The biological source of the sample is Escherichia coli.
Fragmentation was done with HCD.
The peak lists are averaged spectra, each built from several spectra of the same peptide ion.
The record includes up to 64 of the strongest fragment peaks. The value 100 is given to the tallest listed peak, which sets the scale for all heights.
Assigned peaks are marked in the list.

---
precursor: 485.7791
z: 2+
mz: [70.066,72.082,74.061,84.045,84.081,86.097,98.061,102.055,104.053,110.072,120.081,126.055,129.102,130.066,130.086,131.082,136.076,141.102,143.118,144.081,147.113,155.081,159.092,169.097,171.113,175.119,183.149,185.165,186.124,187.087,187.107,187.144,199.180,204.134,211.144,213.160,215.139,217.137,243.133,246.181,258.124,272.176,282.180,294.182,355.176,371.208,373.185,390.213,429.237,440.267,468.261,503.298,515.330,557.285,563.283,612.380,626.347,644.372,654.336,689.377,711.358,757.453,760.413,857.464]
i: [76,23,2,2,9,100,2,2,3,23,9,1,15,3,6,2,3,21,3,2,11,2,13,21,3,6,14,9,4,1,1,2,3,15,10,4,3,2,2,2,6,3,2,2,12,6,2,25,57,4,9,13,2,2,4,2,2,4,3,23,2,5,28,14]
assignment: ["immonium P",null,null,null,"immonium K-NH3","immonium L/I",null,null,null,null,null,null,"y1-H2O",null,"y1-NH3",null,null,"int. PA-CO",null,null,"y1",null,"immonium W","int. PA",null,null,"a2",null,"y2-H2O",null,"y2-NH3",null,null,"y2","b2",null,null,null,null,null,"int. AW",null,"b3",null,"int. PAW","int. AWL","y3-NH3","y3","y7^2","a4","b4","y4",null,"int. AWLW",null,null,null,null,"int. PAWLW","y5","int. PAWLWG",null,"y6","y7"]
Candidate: LPAWLWGK 99%
Molecular formula: C50H71N11O9
Organism: Escherichia coli